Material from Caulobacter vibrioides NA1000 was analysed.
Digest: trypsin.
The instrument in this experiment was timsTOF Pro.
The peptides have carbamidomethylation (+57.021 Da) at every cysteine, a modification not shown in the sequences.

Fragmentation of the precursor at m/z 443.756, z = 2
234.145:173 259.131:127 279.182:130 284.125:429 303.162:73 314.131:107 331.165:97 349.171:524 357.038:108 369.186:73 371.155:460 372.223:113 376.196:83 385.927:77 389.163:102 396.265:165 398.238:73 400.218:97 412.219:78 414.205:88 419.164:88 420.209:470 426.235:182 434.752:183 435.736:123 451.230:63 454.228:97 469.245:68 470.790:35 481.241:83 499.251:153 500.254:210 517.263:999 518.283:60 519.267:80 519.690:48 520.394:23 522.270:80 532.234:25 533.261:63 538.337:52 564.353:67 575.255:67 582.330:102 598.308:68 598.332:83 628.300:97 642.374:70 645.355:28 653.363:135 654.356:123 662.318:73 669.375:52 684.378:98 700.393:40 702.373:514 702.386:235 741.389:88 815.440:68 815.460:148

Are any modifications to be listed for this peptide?
Yes. To be listed: deamidation on N7.

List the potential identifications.
* ALGKPAN(deam)SK: secure, 98%

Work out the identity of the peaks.
* 234.145 = y2
* 259.131 = y5²⁺
* 284.125 = internal PAN(deam)
* 331.165 = y3-H2O
* 349.171 = y3
* 371.155 = internal PAN(deam)S
* 412.219 = internal KPAN(deam)
* 420.209 = y4
* 434.752 = precursor-H2O²⁺
* 499.251 = y5-H2O
* 517.263 = y5
* 538.337 = b6
* 645.355 = y6
* 653.363 = b7
* 684.378 = y7-H2O
* 702.373 = y7
* 815.460 = y8

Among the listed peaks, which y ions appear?
y2, y3, y4, y5, y6, y7 and y8.